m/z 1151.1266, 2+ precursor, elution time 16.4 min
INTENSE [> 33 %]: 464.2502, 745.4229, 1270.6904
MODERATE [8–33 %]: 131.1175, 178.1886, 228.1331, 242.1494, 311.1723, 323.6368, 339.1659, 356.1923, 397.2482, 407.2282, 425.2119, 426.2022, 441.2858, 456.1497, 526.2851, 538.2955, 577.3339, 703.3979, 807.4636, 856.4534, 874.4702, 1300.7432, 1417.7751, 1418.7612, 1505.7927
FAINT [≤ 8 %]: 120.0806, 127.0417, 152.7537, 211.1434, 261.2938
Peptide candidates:
1. LQGGLSQLSFPLSVEPALGPYK (prob. 0.90)
Mods: none; Monoisotopic mass: 2300.2416 Da; Precursor error: -1.3 ppm; Cleavages seen: 8 of 21; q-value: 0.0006
Assigned peaks: 120.08 is imm. F; 211.14 is int. PL; 228.13 is int. GGL; 242.15 is b2; 339.17 is b4-NH3; 356.19 is b4; 407.23 is y3; 464.25 is y4; 526.29 is int. PLSVE; 538.30 is b6-H2O; 577.33 is y5; 745.42 is y7; 856.45 is y8-H2O; 874.47 is y8; 1417.78 is y13

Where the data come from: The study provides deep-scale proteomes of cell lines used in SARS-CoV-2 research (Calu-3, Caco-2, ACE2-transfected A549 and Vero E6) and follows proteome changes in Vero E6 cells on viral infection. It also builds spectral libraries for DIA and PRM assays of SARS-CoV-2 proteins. Proteins were cut into peptides with trypsin. The mass spectrometer was Orbitrap Fusion Lumos.